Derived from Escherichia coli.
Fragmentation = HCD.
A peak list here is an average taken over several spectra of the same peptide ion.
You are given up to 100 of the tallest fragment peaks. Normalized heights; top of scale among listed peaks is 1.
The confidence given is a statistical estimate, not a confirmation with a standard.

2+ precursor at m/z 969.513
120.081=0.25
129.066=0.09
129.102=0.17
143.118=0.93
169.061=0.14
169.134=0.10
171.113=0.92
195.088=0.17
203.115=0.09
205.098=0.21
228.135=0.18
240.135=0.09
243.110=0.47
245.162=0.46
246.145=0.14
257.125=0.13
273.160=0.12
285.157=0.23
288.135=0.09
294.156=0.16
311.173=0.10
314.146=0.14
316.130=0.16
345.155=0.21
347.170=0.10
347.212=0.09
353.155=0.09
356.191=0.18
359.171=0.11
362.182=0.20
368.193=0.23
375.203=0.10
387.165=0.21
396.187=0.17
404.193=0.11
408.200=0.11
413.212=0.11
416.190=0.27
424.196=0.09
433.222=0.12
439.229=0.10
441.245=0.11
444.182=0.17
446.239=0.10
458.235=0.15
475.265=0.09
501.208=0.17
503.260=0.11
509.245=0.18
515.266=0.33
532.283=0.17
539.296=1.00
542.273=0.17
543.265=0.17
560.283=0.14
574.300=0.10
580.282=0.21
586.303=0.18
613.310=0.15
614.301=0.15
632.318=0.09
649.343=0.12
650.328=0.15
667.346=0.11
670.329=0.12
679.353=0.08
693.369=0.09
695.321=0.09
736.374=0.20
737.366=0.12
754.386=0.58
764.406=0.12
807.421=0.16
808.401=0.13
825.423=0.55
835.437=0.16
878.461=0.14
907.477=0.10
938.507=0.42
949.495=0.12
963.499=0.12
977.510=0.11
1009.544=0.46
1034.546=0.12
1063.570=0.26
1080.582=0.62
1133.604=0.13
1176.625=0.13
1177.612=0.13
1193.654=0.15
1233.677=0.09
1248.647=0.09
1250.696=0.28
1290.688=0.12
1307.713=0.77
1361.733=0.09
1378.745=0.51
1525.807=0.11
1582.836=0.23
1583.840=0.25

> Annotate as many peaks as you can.
mz,ion
246.145,y2+
539.296,y5+
754.386,y7+
825.423,y8+
938.507,y9+
1009.544,y10+
1080.582,y11+
1250.696,y13+
1307.713,y14+
1378.745,y15+
1525.807,y16+
1582.836,y17+
171.113,b2+
228.135,b3+
356.191,b4+
413.212,b5+
560.283,b6+
650.328,y6-NH3+
736.374,y7-H2O+
737.366,y7-NH3+
808.401,y8-NH3+
532.283,y11-NH3++
1290.688,y14-NH3+
396.187,b5-NH3+
542.273,b6-H2O+
613.310,b7-H2O+
670.329,b8-H2O+
143.118,a2+
129.066,internal AG
195.088,internal HG
205.098,internal GF
243.110,internal GQG
285.157,internal VGQ
294.156,internal HGV
353.155,internal SQH
404.193,internal QGFA
408.200,internal HGVN
424.196,internal ASQH
120.081,immonium F
1583.840,y17+ iso1

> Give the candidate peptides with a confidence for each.
AVGQGFAGGLAALASQHGVNI
Reliability: confident, 99%

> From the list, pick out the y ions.
y2, y5, y7, y8, y9, y10, y11, y13, y14, y15, y16 and y17.

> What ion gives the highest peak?
The peak at m/z 539.296 is y5+: the last 5 residues (HGVNI), charge 1+.

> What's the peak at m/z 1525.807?
The signal at m/z 1525.807 corresponds to y16+, namely the last 16 residues (FAGGLAALASQHGVNI), charge 1+.

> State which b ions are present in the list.
b2, b3, b4, b5 and b6.